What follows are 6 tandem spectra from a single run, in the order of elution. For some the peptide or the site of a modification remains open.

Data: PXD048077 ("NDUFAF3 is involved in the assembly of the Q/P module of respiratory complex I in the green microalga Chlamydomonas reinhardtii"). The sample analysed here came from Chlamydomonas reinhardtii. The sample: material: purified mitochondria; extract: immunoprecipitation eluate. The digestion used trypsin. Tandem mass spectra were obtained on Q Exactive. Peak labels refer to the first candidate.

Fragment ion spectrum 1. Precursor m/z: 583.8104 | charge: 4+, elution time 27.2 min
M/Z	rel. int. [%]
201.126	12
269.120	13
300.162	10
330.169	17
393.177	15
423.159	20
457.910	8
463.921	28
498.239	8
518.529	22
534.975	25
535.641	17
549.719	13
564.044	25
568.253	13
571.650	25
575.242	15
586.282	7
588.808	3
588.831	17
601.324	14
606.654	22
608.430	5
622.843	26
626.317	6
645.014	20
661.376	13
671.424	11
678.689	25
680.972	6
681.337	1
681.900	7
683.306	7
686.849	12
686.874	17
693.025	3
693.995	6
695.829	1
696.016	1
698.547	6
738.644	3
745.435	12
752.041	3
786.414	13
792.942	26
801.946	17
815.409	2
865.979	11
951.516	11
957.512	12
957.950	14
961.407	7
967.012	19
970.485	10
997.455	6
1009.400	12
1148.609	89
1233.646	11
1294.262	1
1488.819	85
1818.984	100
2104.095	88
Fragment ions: none made
Best match: unidentified

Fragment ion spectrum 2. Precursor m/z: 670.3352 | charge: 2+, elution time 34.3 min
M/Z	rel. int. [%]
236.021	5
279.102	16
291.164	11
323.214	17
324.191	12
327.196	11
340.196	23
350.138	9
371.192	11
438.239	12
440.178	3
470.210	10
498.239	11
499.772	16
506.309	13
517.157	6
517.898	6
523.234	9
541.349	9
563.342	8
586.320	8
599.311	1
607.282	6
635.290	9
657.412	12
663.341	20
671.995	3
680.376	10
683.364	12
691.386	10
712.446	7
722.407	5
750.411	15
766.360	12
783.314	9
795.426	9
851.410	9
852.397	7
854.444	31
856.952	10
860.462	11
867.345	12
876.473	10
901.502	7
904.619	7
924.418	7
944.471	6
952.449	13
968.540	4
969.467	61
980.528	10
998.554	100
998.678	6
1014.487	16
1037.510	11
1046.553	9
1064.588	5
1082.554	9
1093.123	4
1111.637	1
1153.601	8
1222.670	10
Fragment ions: y6 at 691.386 | y7 at 854.444 | y8 at 969.467 | y9 at 1082.554 | y10 at 1153.601 | b4 at 371.192 | y8-NH3 at 952.449
Best match: DAALDYC(+57.02)IGLTK
Est. probability: 90%
Explained intensity: 19% | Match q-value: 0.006 | Species: Chlamydomonas reinhardtii

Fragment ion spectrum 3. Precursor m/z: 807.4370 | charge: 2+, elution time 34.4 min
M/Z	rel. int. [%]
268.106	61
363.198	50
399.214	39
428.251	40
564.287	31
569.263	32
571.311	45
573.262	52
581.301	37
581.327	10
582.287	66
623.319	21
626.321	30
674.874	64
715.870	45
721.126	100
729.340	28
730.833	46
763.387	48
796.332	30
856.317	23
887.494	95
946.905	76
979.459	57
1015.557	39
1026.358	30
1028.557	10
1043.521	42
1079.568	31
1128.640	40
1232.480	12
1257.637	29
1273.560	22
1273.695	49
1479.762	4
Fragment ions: none made
Best match: not identified

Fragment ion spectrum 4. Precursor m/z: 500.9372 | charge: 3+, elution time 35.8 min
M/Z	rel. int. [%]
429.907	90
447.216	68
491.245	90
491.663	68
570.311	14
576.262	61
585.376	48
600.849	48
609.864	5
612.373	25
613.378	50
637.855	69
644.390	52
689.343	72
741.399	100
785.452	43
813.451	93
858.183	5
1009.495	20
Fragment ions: y5 at 447.216 | y6 at 576.262 | y7 at 689.343 | b6 at 612.373
Best match: KVGDVLEAIEGGADK
Est. probability: 90%
Explained intensity: 22% | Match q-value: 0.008 | Species: Chlamydomonas reinhardtii

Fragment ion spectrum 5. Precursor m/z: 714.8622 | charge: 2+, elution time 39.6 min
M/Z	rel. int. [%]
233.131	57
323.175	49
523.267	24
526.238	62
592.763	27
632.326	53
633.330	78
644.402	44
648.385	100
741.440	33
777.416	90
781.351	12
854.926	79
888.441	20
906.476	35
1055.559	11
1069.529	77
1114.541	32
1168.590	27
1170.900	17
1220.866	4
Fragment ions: none made
Best match: unknown

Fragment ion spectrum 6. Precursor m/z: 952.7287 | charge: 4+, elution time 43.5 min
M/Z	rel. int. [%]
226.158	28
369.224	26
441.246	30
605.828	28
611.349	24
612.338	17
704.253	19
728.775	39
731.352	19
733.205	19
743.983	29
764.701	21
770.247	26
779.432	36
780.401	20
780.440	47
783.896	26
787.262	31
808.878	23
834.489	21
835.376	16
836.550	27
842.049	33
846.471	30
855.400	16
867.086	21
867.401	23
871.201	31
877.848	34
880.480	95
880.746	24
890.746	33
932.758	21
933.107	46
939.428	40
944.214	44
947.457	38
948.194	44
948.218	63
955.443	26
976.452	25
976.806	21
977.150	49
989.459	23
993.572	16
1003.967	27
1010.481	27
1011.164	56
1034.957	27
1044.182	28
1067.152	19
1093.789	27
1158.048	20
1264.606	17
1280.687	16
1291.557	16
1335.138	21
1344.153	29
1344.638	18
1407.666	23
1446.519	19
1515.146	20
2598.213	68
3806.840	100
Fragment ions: none made
Best match: unidentified